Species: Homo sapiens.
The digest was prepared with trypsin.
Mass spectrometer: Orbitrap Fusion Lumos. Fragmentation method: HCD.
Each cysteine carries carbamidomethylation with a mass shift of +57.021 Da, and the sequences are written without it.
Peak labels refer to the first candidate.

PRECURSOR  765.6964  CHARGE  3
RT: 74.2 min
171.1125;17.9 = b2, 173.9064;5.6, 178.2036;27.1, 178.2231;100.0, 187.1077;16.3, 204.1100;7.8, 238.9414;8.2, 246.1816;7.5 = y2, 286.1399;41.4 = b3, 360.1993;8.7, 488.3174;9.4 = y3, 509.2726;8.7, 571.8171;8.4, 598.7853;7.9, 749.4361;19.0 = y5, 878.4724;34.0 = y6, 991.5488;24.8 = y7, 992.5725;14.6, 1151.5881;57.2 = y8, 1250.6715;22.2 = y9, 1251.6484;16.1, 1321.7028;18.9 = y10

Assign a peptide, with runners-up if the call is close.
* GIDVDAENCAVCIENFK[GG]VK (prob. 99%)